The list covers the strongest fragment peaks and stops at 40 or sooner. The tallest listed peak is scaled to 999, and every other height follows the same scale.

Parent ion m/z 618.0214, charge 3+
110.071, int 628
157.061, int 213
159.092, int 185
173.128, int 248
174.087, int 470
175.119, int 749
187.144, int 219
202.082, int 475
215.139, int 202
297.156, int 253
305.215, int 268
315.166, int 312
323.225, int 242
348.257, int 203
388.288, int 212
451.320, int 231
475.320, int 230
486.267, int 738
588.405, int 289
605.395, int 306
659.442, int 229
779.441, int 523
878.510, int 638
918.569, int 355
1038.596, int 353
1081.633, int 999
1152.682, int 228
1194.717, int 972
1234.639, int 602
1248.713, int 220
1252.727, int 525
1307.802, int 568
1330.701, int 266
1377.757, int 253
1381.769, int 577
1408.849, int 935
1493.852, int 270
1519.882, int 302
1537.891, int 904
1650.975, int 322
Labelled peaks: [(175.119, "y1 +R"), (486.267, "y4 +PVD"), (918.569, "y5 +K(tmtpro)"), (1081.633, "y6 +Y"), (1194.717, "y7 +L"), (1307.802, "y8 +L"), (1408.849, "y9 +T"), (1537.891, "y10 +E"), (1650.975, "y11 +L"), (202.082, "b2 +NS"), (315.166, "b3 +L"), (1519.882, "y10-H2O"), (297.156, "b3-H2O"), (174.087, "a2"), (187.144, "int TL-CO"), (215.139, "int TL"), (305.215, "intact tag")]
Suggested sequence: NSLETLLYK(tmtpro)PVDR
Certainty: 99%
Mods: a TMTpro tag on K9 | Formula: C77[13C]7H139N19[15N]2O25 | Calculated mass: 1851.0427 Da | Precursor error: -0.2 ppm | Explained intensity: 54% | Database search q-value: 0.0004 | Observed mass: 1851.042 Da | Stretches of unproven order: N1-S2, P10-D12

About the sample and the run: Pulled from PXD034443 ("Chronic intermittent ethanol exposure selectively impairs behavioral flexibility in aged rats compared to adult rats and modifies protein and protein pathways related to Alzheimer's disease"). The sample is from Rattus norvegicus. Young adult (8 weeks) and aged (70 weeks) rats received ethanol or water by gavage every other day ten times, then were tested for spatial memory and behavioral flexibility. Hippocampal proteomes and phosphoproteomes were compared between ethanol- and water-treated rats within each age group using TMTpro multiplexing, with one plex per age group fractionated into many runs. The sample: material: hippocampus; time: young adult (8 weeks old at start); tmt mix: ethanol gavage and water gavage rats; fraction: 3. The peptides come from proteins digested with trypsin. The instrument in this experiment was Q Exactive HF.